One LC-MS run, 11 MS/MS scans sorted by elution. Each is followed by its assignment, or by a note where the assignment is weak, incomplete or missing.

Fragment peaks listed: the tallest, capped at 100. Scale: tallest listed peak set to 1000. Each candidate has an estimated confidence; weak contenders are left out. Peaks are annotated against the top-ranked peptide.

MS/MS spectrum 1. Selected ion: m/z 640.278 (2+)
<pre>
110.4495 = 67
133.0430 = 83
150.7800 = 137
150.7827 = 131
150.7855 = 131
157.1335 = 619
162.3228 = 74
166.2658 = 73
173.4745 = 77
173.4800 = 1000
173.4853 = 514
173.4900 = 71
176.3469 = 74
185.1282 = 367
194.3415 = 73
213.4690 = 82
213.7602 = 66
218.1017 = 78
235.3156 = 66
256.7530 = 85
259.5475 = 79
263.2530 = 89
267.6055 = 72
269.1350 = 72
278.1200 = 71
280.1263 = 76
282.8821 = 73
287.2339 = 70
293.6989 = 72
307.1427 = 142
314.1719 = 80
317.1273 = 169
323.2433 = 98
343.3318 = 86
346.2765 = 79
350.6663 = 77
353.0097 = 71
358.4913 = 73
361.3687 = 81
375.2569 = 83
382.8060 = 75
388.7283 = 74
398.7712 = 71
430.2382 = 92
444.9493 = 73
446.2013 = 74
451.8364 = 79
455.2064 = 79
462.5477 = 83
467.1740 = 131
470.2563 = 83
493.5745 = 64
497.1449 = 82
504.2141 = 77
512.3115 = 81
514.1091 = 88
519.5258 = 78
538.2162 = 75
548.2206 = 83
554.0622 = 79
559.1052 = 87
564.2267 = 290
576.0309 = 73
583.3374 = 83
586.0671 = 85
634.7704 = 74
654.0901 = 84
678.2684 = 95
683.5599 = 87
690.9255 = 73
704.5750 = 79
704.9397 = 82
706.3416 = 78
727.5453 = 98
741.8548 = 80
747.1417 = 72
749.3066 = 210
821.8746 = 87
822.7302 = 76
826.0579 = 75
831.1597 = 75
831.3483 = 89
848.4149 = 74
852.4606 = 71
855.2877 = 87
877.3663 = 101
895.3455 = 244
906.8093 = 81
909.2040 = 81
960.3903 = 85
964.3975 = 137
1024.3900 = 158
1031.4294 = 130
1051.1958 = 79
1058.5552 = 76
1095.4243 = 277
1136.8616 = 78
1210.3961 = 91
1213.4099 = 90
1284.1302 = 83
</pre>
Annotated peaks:
| m/z | ion |
|---|---|
| 157.1335 | a2 |
| 185.1282 | b2 |
| 538.2162 | y4 |
| 548.2206 | y9^2 |
| 831.3483 | y7-CH4SO |
| 895.3455 | y7 |
| 960.3903 | y8-CH4SO |
| 1024.3900 | y8 |
| 1031.4294 | y9-CH4SO |
| 1095.4243 | y9 |
Proposed sequence: ALAENENDM[+15.9949]EK (confidence 90%)
Theoretical neutral mass: 1278.5398 Da
Likely also present: VGC[+57.0215]SQANPC[+57.0215]C[+57.0215]K (2+, m/z 640.76): y2 307.1427, b3 317.1273, y3 467.1740, y4 564.2267, y5 678.2684, y6 749.3066, y7 877.3663, y8 964.3975

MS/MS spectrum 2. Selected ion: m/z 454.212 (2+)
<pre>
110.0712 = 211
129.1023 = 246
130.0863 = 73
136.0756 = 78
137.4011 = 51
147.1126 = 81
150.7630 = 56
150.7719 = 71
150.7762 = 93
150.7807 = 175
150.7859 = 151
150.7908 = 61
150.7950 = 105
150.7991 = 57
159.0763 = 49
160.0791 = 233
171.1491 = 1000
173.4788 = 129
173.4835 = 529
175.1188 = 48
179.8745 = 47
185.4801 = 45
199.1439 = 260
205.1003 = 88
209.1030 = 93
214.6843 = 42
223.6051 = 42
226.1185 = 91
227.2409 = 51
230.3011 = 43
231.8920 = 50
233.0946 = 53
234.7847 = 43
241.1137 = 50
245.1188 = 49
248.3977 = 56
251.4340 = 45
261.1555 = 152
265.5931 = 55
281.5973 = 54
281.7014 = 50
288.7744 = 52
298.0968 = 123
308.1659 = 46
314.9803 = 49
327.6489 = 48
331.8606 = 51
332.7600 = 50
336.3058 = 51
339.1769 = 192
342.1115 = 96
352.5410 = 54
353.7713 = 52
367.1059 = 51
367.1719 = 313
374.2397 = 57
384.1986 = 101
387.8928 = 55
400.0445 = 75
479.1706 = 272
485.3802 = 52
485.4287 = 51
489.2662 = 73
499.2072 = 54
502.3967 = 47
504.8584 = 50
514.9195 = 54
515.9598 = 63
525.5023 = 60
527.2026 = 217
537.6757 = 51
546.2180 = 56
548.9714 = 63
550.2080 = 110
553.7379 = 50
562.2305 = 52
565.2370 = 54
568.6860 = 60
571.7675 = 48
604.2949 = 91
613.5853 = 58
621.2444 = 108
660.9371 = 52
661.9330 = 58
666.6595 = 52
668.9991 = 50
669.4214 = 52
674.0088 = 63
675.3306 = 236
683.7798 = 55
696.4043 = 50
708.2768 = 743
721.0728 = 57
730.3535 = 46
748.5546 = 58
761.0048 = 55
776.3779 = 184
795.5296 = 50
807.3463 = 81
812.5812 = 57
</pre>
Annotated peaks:
| m/z | ion |
|---|---|
| 129.1023 | y1-H2O |
| 130.0863 | y1-NH3 |
| 147.1126 | y1 |
| 205.1003 | a2 |
| 233.0946 | b2 |
| 261.1555 | y2 |
| 374.2397 | y3 |
| 489.2662 | y4 |
| 604.2949 | y5 |
| 675.3306 | y6 |
| 776.3779 | y7 |
Proposed sequence: MTADDLNK (confidence 90%)
Theoretical neutral mass: 906.4117 Da
Organism: Chlamydomonas reinhardtii

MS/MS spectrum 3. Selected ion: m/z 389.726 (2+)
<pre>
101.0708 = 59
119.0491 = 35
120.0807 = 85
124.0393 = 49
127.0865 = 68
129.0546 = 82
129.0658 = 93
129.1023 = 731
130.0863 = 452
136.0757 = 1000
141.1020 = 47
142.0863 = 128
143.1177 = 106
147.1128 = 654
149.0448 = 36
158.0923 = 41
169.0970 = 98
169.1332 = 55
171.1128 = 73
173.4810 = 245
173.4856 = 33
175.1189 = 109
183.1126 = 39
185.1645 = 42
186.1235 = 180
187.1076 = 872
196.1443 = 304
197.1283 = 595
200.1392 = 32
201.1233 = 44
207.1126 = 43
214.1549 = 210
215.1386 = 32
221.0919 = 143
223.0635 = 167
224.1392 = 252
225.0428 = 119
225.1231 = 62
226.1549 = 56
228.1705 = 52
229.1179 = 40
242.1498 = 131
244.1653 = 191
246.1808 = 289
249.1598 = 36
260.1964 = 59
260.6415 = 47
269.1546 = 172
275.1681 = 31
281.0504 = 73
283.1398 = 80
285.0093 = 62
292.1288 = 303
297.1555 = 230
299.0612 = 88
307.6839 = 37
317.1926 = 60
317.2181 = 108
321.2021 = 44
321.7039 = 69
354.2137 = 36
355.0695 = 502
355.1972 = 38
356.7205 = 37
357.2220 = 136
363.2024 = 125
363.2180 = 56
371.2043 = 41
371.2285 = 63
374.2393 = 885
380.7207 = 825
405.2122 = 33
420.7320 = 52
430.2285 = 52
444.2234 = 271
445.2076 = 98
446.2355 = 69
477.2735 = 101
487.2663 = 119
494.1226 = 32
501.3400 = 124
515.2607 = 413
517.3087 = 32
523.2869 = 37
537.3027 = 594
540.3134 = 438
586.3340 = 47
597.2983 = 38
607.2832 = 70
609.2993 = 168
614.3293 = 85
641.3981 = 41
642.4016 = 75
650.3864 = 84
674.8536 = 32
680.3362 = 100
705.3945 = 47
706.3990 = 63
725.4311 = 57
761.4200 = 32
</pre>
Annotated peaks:
| m/z | ion |
|---|---|
| 101.0708 | a1 |
| 129.0658 | internal GA |
| 129.1023 | y1-H2O |
| 130.0863 | y1-NH3 |
| 136.0757 | imm(Y) |
| 143.1177 | internal AV-CO |
| 147.1128 | y1 |
| 171.1128 | internal AV |
| 214.1549 | a2 |
| 221.0919 | internal YG |
| 224.1392 | b2-H2O |
| 225.1231 | b2-NH3 |
| 228.1705 | y2-H2O |
| 242.1498 | b2 |
| 246.1808 | y2 |
| 260.6415 | y5-NH3^2 |
| 269.1546 | y5^2 |
| 292.1288 | internal YGA |
| 317.2181 | y3 |
| 374.2393 | y4 |
| 380.7207 | precursor-H2O^2 |
| 405.2122 | b3 |
| 444.2234 | b4-H2O |
| 445.2076 | b4-NH3 |
| 515.2607 | b5-H2O |
| 537.3027 | y5 |
| 614.3293 | b6-H2O |
| 650.3864 | y6 |
Proposed sequence: QLYGAVK (confidence 99%)
Theoretical neutral mass: 777.4385 Da
Organism: Chlamydomonas reinhardtii

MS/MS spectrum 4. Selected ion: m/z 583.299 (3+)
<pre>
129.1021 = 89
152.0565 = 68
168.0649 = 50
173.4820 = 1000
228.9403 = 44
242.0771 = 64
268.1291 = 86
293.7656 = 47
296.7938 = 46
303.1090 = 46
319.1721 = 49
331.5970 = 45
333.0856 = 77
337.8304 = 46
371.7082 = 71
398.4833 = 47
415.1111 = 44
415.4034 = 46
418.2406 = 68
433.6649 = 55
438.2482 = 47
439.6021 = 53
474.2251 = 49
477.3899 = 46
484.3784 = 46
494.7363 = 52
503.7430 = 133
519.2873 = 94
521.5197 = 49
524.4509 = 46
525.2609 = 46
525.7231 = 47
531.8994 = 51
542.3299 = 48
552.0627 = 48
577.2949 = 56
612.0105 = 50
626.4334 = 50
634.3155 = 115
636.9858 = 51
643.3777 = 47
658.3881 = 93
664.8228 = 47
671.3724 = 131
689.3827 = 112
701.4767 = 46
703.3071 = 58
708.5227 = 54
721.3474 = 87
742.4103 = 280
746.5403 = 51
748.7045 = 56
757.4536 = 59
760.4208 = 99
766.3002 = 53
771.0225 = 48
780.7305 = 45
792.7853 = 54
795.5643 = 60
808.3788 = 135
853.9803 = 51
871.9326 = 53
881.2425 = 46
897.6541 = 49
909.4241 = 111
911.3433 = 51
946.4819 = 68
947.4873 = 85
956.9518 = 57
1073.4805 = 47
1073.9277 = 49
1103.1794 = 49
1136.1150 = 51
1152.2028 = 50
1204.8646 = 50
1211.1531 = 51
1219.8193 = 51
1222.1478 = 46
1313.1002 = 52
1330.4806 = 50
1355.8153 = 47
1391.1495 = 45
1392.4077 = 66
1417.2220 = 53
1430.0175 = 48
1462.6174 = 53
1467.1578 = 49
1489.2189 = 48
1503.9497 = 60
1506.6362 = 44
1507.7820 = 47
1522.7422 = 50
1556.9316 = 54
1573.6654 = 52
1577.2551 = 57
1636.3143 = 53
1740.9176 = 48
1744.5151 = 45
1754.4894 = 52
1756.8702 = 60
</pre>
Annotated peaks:
| m/z | ion |
|---|---|
| 319.1721 | y3 |
| 371.7082 | b8^2 |
| 418.2406 | y4 |
| 494.7363 | y10-H2O^2 |
| 503.7430 | y10^2 |
| 519.2873 | y5 |
| 542.3299 | b6 |
| 577.2949 | precursor-H2O^3 |
| 634.3155 | y6 |
| 643.3777 | a7 |
| 671.3724 | b7 |
| 721.3474 | y7 |
| 742.4103 | b8 |
| 808.3788 | y8 |
| 909.4241 | y9 |
Proposed sequence: KLSAAAEAPTSSDTVSGR (confidence 99%)
Theoretical neutral mass: 1746.8748 Da
Organism: Chlamydomonas reinhardtii
Likely also present: GC[+57.0215]DAAAIEAASK (2+, m/z 582.27): b3 333.0856, y7 689.3827, y8 760.4208, y10 946.4819

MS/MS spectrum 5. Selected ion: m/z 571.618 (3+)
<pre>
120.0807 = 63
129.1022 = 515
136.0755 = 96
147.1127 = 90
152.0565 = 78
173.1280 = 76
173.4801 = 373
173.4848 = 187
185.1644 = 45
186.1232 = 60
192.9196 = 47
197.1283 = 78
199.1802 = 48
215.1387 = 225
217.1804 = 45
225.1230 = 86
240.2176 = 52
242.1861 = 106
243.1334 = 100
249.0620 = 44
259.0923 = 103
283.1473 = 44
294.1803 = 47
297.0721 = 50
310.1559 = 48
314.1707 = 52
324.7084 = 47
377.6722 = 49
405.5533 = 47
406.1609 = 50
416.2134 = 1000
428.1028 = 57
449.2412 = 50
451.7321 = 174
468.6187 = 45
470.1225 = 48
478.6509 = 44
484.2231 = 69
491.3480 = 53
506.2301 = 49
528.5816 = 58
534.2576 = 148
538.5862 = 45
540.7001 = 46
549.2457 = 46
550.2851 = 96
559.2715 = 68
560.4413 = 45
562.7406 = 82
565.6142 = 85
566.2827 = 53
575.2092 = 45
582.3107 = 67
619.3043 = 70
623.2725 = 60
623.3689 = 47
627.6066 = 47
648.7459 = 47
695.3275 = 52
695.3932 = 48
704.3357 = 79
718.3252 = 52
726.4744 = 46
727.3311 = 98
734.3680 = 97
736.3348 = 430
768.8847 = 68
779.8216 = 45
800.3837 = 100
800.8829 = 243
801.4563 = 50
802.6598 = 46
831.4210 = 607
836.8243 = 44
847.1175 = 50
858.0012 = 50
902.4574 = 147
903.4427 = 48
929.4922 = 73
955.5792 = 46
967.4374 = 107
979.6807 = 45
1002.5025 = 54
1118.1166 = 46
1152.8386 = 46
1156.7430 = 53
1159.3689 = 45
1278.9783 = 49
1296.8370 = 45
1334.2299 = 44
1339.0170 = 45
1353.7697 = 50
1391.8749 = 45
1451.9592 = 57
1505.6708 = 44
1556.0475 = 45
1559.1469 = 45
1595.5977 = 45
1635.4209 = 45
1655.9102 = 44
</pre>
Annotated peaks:
| m/z | ion |
|---|---|
| 120.0807 | imm(F) |
| 129.1022 | y1-H2O |
| 147.1127 | y1 |
| 242.1861 | b2 |
| 484.2231 | y8^2 |
| 550.2851 | precursor-CH4SO^3 |
| 559.2715 | y5-CH4SO |
| 565.6142 | precursor-H2O^3 |
| 623.2725 | y5 |
| 704.3357 | y12-CH4SO^2 |
| 727.3311 | y12-H2O^2 |
| 736.3348 | y12^2 |
| 800.3837 | y13^2 |
| 903.4427 | y8-CH4SO |
| 967.4374 | y8 |
| 1002.5025 | y9-CH4SO |
Proposed sequence: IKEEFVTDKDDM[+15.9949]VK (confidence 90%)
Theoretical neutral mass: 1711.8339 Da
Organism: Chlamydomonas reinhardtii

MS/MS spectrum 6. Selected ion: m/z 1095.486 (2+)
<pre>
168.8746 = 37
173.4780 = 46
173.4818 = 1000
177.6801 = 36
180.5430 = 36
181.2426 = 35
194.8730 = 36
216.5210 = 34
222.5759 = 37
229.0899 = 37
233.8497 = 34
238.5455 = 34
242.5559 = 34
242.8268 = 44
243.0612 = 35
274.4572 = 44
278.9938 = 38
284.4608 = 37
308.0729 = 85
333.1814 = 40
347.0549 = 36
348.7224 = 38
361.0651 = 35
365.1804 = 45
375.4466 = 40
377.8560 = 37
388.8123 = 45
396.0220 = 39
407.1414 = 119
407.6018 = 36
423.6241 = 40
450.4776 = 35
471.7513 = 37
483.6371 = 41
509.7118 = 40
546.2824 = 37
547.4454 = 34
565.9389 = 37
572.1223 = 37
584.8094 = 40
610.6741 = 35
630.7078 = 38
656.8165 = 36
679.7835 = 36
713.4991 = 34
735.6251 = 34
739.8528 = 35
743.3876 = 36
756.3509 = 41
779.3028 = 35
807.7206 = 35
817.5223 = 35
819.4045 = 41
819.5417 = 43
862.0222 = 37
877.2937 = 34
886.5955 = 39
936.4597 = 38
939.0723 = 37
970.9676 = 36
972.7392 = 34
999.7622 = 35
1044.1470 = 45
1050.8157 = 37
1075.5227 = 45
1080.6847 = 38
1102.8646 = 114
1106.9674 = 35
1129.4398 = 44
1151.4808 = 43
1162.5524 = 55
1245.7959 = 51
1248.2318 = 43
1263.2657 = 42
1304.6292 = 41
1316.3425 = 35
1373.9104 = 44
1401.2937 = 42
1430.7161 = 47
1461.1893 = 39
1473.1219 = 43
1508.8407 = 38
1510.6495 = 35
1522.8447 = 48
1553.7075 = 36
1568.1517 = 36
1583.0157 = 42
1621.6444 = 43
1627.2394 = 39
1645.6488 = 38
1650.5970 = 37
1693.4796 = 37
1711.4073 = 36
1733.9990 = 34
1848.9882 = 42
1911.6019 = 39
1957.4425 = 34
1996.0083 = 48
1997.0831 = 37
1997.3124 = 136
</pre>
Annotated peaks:
| m/z | ion |
|---|---|
| 308.0729 | b2 |
| 407.1414 | b3 |
| 546.2824 | y4 |
| 819.4045 | y7 |
| 1075.5227 | y11 |
| 1162.5524 | y12 |
| 1304.6292 | y14 |
Proposed sequence: M[+15.9949]C[+57.0215]VSTYQAASGAGAAAMEELR (confidence 90%)
Theoretical neutral mass: 2188.9551 Da
Organism: Chlamydomonas reinhardtii

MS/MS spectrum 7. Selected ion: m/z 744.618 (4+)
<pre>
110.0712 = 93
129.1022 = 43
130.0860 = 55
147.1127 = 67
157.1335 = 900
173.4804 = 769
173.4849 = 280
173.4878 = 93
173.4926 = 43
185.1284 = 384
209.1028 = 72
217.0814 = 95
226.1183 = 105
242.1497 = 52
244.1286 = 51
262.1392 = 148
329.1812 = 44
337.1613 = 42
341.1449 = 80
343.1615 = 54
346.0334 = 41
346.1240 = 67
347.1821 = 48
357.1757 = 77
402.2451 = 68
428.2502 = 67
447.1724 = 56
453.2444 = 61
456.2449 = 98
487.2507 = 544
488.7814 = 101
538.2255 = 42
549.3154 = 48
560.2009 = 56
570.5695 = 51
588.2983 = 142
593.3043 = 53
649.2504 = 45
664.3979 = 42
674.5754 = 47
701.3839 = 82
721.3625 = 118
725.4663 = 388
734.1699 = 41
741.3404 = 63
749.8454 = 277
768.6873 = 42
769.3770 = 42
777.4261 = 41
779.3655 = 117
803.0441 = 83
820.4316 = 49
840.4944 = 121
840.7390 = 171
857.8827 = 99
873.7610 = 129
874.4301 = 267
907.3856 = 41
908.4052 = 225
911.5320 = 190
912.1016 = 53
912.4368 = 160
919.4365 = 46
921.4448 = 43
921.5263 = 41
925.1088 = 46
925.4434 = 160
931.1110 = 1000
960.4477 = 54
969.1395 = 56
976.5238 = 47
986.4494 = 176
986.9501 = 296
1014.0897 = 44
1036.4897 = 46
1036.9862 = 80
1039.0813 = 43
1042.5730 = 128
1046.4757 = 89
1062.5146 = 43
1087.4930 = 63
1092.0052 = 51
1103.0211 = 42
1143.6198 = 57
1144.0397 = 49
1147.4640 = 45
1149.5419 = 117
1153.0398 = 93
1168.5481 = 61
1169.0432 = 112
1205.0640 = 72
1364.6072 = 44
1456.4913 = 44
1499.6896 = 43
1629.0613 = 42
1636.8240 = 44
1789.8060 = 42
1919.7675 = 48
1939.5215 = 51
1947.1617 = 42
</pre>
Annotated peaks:
| m/z | ion |
|---|---|
| 110.0712 | imm(H) |
| 129.1022 | y1-H2O |
| 130.0860 | y1-NH3 |
| 147.1127 | y1 |
| 157.1335 | a2 |
| 185.1284 | b2 |
| 209.1028 | internal AH |
| 217.0814 | internal SE |
| 226.1183 | internal PQ |
| 242.1497 | b3 |
| 244.1286 | y4^2 |
| 262.1392 | y2 |
| 329.1812 | a4 |
| 337.1613 | internal AHQ |
| 341.1449 | internal PQD |
| 357.1757 | b4 |
| 428.2502 | a5 |
| 453.2444 | b9^2 |
| 456.2449 | b5 |
| 487.2507 | y4 |
| 538.2255 | internal PDHST |
| 588.2983 | y5 |
| 701.3839 | y6 |
| 749.8454 | y13^2 |
| 777.4261 | b8 |
| 779.3655 | y21^3 |
| 803.0441 | y22^3 |
| 840.7390 | y23^3 |
| 857.8827 | y15^2 |
| 873.7610 | y24^3 |
| 908.4052 | y16^2 |
| 912.1016 | y25^3 |
| 912.4368 | y25^3+i |
| 931.1110 | y26^3 |
| 986.4494 | y18^2 |
| 986.9501 | y18^2+i |
| 1062.5146 | y9 |
| 1143.6198 | b12-NH3 |
| 1149.5419 | y10 |
| 1168.5481 | y21^2 |
| 1169.0432 | y21^2+i |
Proposed sequence: ALGDVLAHQVGVTSEPDHSTMELTPQDK (confidence 99%)
Theoretical neutral mass: 2974.4342 Da
Organism: Chlamydomonas reinhardtii

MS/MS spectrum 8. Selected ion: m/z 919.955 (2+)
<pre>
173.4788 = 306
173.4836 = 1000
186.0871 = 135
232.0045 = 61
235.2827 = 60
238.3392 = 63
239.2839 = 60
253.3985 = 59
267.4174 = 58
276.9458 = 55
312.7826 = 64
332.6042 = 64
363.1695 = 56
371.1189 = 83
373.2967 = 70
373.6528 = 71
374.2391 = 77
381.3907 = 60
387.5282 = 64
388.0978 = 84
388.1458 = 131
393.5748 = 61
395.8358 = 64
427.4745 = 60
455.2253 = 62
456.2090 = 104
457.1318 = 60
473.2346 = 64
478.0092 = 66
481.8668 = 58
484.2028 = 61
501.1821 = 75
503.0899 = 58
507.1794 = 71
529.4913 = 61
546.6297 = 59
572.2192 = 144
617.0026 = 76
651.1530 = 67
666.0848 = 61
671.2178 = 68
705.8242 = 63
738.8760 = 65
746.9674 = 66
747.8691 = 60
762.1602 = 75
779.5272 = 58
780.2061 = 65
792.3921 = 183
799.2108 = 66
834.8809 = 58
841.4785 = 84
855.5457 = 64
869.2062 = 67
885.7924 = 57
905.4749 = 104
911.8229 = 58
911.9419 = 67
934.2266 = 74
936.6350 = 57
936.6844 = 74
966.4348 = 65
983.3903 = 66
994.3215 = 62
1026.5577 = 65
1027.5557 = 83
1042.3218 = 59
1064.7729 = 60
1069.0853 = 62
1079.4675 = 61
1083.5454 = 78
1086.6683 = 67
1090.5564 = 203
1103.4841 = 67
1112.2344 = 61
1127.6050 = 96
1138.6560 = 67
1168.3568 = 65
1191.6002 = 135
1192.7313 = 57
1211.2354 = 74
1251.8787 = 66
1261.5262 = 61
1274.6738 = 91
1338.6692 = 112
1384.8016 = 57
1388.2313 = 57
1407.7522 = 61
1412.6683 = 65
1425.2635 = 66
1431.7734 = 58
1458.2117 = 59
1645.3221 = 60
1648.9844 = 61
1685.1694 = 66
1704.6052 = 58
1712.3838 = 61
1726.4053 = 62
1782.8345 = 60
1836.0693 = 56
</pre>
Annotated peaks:
| m/z | ion |
|---|---|
| 186.0871 | b2 |
| 371.1189 | b4-NH3 |
| 374.2391 | y4 |
| 388.1458 | b4 |
| 484.2028 | b5-NH3 |
| 792.3921 | y8 |
| 841.4785 | y9-CH4SO |
| 905.4749 | y9 |
| 1026.5577 | y11-CH4SO |
| 1027.5557 | y11-CH4SO+i |
| 1090.5564 | y11 |
| 1127.6050 | y12-CH4SO |
| 1191.6002 | y12 |
| 1274.6738 | y13-CH4SO |
| 1338.6692 | y13 |
Proposed sequence: ANSDLFTGQLEM[+15.9949]AAGGIK (confidence 90%)
Theoretical neutral mass: 1837.8880 Da
Organism: Chlamydomonas reinhardtii

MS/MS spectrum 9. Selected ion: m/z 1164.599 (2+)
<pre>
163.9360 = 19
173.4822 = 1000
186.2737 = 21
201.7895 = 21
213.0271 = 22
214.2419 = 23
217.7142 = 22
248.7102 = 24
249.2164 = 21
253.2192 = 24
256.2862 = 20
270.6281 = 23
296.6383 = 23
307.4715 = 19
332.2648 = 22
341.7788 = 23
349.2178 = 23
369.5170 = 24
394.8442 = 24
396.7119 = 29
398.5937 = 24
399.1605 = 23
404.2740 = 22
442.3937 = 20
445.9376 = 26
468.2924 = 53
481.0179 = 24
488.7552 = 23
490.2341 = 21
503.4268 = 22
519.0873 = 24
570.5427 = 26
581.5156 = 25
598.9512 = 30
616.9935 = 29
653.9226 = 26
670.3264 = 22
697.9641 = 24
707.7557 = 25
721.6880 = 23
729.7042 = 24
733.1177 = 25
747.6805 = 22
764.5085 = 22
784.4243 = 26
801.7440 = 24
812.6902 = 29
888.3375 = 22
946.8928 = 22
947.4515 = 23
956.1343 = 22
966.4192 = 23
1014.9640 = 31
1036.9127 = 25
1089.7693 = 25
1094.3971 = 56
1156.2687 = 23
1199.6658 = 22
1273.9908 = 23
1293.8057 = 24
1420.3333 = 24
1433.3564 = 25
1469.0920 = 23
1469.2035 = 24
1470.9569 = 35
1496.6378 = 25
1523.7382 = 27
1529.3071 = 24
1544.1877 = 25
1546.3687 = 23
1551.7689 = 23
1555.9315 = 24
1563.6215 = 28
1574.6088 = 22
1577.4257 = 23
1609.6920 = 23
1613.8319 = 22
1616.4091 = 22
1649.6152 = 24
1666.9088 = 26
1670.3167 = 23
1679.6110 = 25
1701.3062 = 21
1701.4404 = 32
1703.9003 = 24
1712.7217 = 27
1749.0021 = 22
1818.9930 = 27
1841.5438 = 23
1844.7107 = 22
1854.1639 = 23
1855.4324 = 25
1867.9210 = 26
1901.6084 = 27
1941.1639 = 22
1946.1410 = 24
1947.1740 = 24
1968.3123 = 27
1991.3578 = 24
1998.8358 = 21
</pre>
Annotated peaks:
| m/z | ion |
|---|---|
| 468.2924 | y4 |
| 490.2341 | b5 |
| 947.4515 | b9 |
Proposed sequence: M[+15.9949]ATLGLDQTPEEFVAGLAPPVR (confidence 60%); LAHSVGGRASQATRC[+57.0215]AATISASR (confidence 10%)
More than one sequence is compatible with the scan.

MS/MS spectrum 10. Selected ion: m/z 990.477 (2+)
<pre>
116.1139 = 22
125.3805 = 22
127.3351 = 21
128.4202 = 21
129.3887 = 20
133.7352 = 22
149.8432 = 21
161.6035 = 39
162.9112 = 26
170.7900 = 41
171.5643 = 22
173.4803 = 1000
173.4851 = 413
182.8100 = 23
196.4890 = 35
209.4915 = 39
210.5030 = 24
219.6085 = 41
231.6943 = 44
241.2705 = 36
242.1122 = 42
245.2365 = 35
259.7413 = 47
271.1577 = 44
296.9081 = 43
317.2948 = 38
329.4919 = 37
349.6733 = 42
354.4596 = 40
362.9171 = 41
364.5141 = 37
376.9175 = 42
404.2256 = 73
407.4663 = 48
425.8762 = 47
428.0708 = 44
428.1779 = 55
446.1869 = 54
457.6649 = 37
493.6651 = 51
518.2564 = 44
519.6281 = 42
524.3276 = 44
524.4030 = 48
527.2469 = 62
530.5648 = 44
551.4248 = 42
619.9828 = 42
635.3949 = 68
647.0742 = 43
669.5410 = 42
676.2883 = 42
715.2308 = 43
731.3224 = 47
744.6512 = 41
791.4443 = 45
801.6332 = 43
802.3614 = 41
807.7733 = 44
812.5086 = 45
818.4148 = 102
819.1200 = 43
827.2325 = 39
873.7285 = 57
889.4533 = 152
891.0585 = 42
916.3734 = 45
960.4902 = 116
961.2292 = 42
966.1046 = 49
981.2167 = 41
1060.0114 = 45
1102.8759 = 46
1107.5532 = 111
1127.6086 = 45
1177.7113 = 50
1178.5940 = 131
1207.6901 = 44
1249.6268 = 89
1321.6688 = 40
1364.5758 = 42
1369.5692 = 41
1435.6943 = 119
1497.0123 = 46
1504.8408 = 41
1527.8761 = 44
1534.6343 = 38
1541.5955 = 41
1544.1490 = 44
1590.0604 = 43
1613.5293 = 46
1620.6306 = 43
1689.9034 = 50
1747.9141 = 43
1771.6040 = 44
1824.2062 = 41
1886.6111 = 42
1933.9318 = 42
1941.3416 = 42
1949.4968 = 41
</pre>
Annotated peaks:
| m/z | ion |
|---|---|
| 404.2256 | y4 |
| 428.1779 | b5-H2O |
| 446.1869 | b5 |
| 527.2469 | b6-H2O |
| 731.3224 | b8 |
| 802.3614 | b9 |
| 818.4148 | y7 |
| 889.4533 | y8 |
| 960.4902 | y9 |
| 1107.5532 | y10 |
| 1178.5940 | y11 |
| 1249.6268 | y12 |
| 1435.6943 | y14 |
Proposed sequence: TESGAVDAAAFAAWLDAASR (confidence 90%)
Theoretical neutral mass: 1978.9385 Da

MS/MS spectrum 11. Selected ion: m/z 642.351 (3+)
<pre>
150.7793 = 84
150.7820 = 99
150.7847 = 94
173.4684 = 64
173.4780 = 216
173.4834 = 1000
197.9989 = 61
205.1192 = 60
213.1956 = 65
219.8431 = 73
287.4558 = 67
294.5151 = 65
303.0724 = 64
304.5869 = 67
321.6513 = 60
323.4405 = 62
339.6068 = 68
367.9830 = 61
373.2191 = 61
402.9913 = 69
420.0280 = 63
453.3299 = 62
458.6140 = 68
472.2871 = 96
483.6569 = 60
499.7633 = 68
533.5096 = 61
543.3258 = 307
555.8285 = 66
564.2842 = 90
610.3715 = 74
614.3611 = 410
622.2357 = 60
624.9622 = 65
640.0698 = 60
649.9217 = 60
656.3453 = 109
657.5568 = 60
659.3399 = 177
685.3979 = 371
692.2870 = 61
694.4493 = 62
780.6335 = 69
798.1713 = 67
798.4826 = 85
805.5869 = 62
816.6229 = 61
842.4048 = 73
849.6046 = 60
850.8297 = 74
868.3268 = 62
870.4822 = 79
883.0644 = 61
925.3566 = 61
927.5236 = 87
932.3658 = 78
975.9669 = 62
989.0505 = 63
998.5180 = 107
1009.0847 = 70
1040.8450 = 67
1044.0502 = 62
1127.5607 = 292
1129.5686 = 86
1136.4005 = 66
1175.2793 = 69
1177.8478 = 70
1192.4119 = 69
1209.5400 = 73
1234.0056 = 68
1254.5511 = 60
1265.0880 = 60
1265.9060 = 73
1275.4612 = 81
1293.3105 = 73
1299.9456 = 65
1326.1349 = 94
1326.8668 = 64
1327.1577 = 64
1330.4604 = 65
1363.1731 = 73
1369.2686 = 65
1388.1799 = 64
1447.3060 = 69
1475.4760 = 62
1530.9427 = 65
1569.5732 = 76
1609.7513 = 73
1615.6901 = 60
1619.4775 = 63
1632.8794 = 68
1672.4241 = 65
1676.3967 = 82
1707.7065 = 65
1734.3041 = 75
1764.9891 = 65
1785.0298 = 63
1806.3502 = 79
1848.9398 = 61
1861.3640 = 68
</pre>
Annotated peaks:
| m/z | ion |
|---|---|
| 373.2191 | y3 |
| 472.2871 | y4 |
| 543.3258 | y5 |
| 614.3611 | y6 |
| 659.3399 | b6 |
| 685.3979 | y7 |
| 798.4826 | y8 |
| 927.5236 | y9 |
| 998.5180 | b9 |
| 1127.5607 | b10 |
Proposed sequence: LPDFSVPLEELAAAVTPR (confidence 90%)
Theoretical neutral mass: 1924.0306 Da
Organism: Chlamydomonas reinhardtii

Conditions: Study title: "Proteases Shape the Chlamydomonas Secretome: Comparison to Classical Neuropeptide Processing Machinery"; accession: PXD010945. The sample derives from Chlamydomonas reinhardtii. The sample: material: soluble secretome of mating gametes; extract: SDS-PAGE gel slice, tryptic digest. Cleaved with trypsin. Fragmentation: HCD; instrument: Orbitrap Fusion.